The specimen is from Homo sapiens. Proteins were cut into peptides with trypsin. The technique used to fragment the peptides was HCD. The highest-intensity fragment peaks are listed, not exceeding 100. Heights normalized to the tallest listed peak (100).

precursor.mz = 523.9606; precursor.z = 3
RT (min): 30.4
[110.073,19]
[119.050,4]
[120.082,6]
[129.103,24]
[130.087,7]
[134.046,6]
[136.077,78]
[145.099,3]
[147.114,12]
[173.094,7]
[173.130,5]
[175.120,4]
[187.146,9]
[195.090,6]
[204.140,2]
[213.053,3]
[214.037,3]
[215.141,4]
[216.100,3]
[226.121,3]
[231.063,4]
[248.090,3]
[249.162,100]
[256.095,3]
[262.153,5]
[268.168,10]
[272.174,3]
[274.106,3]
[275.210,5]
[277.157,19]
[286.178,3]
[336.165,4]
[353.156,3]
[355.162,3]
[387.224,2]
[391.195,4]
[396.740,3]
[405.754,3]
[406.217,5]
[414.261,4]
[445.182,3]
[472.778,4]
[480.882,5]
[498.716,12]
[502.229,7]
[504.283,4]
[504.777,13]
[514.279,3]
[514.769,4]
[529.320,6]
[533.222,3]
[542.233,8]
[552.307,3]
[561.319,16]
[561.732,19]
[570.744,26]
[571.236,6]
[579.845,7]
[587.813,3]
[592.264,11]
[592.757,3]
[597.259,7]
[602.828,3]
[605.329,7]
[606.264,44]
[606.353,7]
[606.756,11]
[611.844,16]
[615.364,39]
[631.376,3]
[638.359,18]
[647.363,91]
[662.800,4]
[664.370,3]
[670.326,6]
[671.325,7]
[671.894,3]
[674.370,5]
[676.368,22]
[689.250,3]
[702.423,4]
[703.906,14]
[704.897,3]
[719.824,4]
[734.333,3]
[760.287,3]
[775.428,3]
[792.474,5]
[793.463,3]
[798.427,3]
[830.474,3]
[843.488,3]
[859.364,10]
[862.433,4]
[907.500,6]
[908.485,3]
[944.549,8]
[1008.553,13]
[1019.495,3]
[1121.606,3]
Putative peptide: YIATITDKEM(ox)LKK - 99%
Mods: oxidation on M10
Theoretical neutral mass: 1568.8484 Da
Mass error: +7.4 ppm
Explained intensity: 57%
Cleavages seen: 11 of 12
Measured neutral mass: 1568.860 Da
Residues whose order the peaks leave open: M10-L11
Fragment assignments:
mz,ion
129.103,y1-H2O
130.087,y1-NH3
136.077,Imm-Y
145.099,internal AT-CO
147.114,y1
173.094,internal AT
187.146,internal TI-CO
215.141,internal TI
249.162,a2
268.168,y4++
275.210,y2
277.157,b2
286.178,internal IAT
387.224,internal ATIT
396.740,y6++
472.778,y8-CH4SO++
504.777,y8++
529.320,y9-CH4SO++
561.319,y9++
579.845,y10-CH4SO++
611.844,y10++
615.364,y11-CH4SO++
638.359,y11-H2O++
647.363,y11++
664.370,y5
703.906,y12++
792.474,y6
907.500,y7
944.549,y8-CH4SO
1008.553,y8